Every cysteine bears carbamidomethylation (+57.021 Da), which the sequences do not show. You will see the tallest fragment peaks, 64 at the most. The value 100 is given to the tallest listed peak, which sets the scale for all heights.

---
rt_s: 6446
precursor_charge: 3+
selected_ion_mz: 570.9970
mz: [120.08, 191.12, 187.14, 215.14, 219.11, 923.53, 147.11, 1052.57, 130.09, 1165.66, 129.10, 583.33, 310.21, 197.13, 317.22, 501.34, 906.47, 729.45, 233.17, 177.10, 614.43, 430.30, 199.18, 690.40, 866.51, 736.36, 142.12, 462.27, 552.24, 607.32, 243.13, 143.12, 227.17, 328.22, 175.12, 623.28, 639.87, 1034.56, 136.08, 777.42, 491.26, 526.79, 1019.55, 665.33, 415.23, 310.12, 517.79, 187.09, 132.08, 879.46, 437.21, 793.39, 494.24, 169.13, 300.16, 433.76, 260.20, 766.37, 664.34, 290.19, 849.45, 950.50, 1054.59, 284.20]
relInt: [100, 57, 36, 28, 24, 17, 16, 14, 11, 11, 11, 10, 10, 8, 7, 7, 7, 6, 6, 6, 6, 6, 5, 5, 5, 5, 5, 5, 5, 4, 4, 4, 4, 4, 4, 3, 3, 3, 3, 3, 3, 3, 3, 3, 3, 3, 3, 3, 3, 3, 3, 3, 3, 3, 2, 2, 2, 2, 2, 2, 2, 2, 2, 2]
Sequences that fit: {"AFITILEGHDIALGIK": "almost certain, 99%"}
Monoisotopic mass: 1709.9716 Da; Intensity explained: 83%; Bond coverage: 14 of 15; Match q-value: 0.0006; Measured neutral mass: 1709.969 Da
Peak assignments: 147.11 (y(1)) | 260.20 (y(2)) | 317.22 (y(3)) | 430.30 (y(4)) | 501.34 (y(5)) | 614.43 (y(6)) | 729.45 (y(7)) | 866.51 (y(8)) | 433.76 (y(8)++) | 923.53 (y(9)) | 462.27 (y(9)++) | 1052.57 (y(10)) | 526.79 (y(10)++) | 1165.66 (y(11)) | 583.33 (y(11)++) | 639.87 (y(12)++) | 690.40 (y(13)++) | 219.11 (b(2)) | 129.10 (y(1)-H2O) | 130.09 (y(1)-NH3) | 1034.56 (y(10)-H2O) | 517.79 (y(10)-H2O++) | 415.23 (b(4)-H2O) | 191.12 (a(2)) | 187.14 (internal IT-CO) | 197.13 (internal IT-H2O) | 199.18 (internal IL-CO) | 215.14 (internal IT) | 227.17 (internal IL) | 243.13 (internal LE) | 284.20 (internal LGI) | 300.16 (internal LEG) | 310.12 (internal GHD) | 310.21 (internal ITI-H2O) | 328.22 (internal ITI) | 437.21 (internal LEGH) | 120.08 (imm. F)

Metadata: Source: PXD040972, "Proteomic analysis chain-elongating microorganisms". Conditions of this sample: organism: Clostridium kluyveri-dominated enrichment culture; material: cell pellet; medium: mineral medium. Enzymatic digestion was performed using trypsin. Instrument: Q Exactive; fragmentation: HCD.